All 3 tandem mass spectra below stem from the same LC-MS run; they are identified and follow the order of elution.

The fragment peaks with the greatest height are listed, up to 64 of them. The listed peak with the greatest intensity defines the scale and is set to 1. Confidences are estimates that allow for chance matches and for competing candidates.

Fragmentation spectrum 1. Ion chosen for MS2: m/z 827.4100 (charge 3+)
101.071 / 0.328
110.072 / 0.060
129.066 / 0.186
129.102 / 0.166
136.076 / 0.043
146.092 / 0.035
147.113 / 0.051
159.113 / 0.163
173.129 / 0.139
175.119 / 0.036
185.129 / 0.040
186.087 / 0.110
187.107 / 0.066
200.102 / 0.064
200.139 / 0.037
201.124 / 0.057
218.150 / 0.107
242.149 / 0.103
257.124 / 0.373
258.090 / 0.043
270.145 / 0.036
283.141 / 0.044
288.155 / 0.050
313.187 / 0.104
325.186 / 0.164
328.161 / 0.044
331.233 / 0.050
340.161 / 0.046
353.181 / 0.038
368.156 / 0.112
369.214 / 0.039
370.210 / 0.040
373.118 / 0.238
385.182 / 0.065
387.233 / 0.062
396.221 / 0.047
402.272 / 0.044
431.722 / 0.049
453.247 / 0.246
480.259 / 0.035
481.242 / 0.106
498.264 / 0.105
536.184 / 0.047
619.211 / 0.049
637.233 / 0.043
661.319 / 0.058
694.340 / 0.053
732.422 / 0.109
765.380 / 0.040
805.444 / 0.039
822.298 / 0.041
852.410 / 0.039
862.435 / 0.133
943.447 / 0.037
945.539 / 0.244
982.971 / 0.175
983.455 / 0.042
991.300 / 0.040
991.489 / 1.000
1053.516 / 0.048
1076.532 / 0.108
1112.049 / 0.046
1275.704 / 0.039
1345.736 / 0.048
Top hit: AGQAGLPC[+57.0215]DYTANSKGGVTTQALAK at M+1 (probable, 90%)
Bonds covered: 13 of 24
From protein: Major centromere autoantigen B (CENPB, P07199)
Ion assignments: 101.07 -> a2; 129.07 -> b2; 129.10 -> y1-18; 136.08 -> Y immonium; 147.11 -> y1; 185.13 -> int. AL; 186.09 -> int. GQ; 200.10 -> int. QA; 200.14 -> y2-18; 201.12 -> y2-17; 218.15 -> y2; 242.15 -> int. AGL; 257.12 -> b3; 258.09 -> int. PC[+57.0215]; 313.19 -> int. QAL; 328.16 -> b4; 331.23 -> y3; 368.16 -> b5-17; 370.21 -> int. QAGL; 373.12 -> int. PC[+57.0215]D; 385.18 -> b5; 402.27 -> y4; 480.26 -> b6-18; 481.24 -> b6-17; 498.26 -> b6; 536.18 -> int. PC[+57.0215]DY; 637.23 -> int. PC[+57.0215]DYT; 732.42 -> y7; 805.44 -> y16(2+); 945.54 -> y10; 982.97 -> y19-17(2+); 991.49 -> y19(2+); 1076.53 -> y21(2+); 1112.05 -> y22(2+); 1345.74 -> y14

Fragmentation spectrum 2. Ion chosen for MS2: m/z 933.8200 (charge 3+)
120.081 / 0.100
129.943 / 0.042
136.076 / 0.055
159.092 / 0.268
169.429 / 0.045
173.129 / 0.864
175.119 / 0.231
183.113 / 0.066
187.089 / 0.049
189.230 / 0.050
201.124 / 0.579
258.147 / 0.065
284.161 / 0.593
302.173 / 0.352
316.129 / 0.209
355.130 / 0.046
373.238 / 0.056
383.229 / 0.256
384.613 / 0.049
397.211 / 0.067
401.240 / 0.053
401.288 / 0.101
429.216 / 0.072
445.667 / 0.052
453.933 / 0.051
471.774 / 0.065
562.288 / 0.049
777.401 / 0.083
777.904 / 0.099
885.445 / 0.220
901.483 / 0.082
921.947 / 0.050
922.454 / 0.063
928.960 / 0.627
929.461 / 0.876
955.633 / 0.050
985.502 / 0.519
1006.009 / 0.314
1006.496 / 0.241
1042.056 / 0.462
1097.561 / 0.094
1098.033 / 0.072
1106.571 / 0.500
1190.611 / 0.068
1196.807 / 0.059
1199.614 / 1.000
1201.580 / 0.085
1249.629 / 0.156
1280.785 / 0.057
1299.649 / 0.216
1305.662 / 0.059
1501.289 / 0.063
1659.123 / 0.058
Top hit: TVTVWELISSEYFTAEQRQELLR at M+1 (probable, 90%)
Bonds covered: 12 of 22
From protein: Plectin (PLEC, Q15149)
Ion assignments: 120.08 -> F immonium; 136.08 -> Y immonium; 159.09 -> W immonium; 173.13 -> a2; 175.12 -> y1; 183.11 -> b2-18; 201.12 -> b2; 284.16 -> b3-18; 302.17 -> b3; 316.13 -> int. WE; 383.23 -> b4-18; 401.24 -> b4; 401.29 -> y3; 429.22 -> int. WEL; 471.77 -> y7(2+); 777.40 -> y12(2+); 777.90 -> y12(2+) iso1; 885.45 -> y14(2+); 928.96 -> y15(2+); 929.46 -> y15(2+) iso1; 985.50 -> y16(2+); 1042.06 -> y17(2+); 1097.56 -> y18-18(2+); 1106.57 -> y18(2+); 1190.61 -> y19-18(2+); 1199.61 -> y19(2+); 1299.65 -> y21(2+)

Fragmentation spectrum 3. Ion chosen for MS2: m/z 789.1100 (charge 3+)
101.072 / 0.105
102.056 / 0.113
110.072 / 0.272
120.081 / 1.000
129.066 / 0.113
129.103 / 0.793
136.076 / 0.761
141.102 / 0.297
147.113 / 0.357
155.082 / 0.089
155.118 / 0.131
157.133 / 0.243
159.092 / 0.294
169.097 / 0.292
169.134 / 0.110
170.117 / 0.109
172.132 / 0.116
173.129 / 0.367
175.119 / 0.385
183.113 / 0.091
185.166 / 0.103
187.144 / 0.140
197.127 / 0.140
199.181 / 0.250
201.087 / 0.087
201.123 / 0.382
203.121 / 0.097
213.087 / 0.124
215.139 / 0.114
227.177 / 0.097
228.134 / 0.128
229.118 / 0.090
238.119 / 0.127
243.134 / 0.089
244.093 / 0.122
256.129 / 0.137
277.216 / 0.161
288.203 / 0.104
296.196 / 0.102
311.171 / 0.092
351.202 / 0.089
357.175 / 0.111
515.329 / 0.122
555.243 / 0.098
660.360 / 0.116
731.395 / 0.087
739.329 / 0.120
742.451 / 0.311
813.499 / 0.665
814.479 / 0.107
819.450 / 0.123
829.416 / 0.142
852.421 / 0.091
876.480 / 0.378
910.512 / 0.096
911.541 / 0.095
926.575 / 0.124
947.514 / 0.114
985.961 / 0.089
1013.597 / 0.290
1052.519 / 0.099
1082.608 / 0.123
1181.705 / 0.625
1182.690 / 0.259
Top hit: LSLPDNDLTTLPASIANLINLR at M+1 (probable, 90%)
Bonds covered: 9 of 21
From protein: Erbin (ERBIN, Q96RT1)
Ion assignments: 173.13 -> a2; 175.12 -> y1; 183.11 -> b2-18; 201.12 -> b2; 238.12 -> int. PAS-18; 256.13 -> int. PAS; 288.20 -> y2; 296.20 -> b3-18; 515.33 -> y4; 555.24 -> int. PDNDL; 742.45 -> y6; 813.50 -> y7; 926.58 -> y8; 1013.60 -> y9; 1052.52 -> b10-18; 1082.61 -> y20(2+); 1181.71 -> y11

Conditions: Sample source (organism): Homo sapiens. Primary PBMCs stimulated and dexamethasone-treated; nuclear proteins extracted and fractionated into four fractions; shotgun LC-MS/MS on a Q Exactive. Experimental condition: material: peripheral blood mononuclear cells; treatment: inflammatory stimulation plus dexamethasone; extract: nuclear proteins; method: Q Exactive LC-MS/MS. Protein cleavage by trypsin. Tandem mass spectra were obtained by HCD.